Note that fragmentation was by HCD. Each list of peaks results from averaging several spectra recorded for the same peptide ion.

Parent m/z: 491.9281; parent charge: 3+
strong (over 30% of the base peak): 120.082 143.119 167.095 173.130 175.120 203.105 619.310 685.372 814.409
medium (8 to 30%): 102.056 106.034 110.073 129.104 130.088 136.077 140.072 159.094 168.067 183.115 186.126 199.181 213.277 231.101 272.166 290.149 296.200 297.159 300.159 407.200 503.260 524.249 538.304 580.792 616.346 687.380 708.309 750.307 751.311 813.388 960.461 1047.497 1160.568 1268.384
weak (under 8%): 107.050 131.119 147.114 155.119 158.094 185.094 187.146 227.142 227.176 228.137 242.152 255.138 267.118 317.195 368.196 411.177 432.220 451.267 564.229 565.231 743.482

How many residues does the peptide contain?
It has 12 residues.

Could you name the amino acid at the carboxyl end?
R, that is, arginine.

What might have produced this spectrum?
LSIISFH(cam)SLEDR
Probability correct: 0.99

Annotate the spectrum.
175.120	y1
290.149	y2
619.310	y5
813.388	y6
407.200	y6(2+)
960.461	y7
1047.497	y8
524.249	y8(2+)
1160.568	y9
580.792	y9(2+)
158.094	y1-17
183.115	b2-18
296.200	b3-18
173.130	a2
102.056	immonium E
110.073	immonium H
120.082	immonium F

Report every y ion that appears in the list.
y1, y2, y5, y6, y7, y8 and y9.

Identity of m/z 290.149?
The peak at m/z 290.149 is the ion y2, which here means the last 2 residues (DR), charge 1+.